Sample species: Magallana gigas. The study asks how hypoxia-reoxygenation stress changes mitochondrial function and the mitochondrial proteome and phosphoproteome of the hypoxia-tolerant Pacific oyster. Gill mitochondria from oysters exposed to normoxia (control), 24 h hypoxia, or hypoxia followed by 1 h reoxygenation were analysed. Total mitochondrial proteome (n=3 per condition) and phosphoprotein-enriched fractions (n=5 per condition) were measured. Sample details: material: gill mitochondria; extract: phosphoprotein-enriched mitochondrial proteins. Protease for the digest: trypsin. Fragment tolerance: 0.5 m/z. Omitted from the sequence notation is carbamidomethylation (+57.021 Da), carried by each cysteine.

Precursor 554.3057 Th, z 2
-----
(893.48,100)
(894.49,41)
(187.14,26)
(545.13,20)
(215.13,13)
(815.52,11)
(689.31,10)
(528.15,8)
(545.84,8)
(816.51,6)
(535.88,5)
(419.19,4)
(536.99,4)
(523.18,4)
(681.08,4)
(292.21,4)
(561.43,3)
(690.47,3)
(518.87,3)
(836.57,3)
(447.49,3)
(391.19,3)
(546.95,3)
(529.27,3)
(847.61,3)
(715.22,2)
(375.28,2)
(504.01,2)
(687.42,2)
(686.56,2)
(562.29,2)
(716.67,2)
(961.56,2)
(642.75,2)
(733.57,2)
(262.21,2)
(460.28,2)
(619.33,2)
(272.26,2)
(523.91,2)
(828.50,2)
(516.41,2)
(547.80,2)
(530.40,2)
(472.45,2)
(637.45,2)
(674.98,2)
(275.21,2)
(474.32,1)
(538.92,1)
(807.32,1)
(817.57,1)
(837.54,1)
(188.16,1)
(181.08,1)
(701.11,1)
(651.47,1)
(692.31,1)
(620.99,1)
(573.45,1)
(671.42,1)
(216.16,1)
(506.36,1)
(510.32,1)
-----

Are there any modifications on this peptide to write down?
Nope.

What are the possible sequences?
TIGFQSVLDK
Certainty: 0.99

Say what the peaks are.
187.14 a(2), 215.13 b(2), 375.28 y(3), 391.19 a(4), 419.19 b(4), 447.49 y(8)^2+, 504.01 y(9)^2+, 545.13 p-H2O^2+, 561.43 y(5), 689.31 y(6), 690.47 y(6) 13C, 715.22 b(7)-H2O, 836.57 y(7), 837.54 y(7) 13C, 893.48 y(8), 894.49 y(8) 13C

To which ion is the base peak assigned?
Assignment for m/z 893.48: y(8), i.e. the last 8 residues (GFQSVLDK), charge 1+.